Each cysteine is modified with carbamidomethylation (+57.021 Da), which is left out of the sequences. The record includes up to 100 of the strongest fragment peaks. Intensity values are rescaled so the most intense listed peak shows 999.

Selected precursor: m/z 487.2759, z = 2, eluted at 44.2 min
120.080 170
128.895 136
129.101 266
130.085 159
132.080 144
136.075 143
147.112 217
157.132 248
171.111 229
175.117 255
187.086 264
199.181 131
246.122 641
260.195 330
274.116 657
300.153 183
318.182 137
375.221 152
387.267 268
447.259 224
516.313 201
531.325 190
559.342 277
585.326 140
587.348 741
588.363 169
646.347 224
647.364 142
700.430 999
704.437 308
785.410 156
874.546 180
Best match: SWLAEVIR
Confidence: 99%
Mods: none
Mass error: -2.1 ppm
Explained intensity: 45%
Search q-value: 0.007
Observed mass: 972.537 Da
Order taken from the database: S1-W2, V6-I7
Peak annotations:
- 175.117: y1
- 246.122: a2
- 274.116: b2
- 300.153: int AEV
- 387.267: y3
- 516.313: y4
- 587.348: y5
- 700.430: y6

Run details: Protein digestion was performed with trypsin. The spectra come from Orbitrap Exploris 480, and fragmentation was by HCD.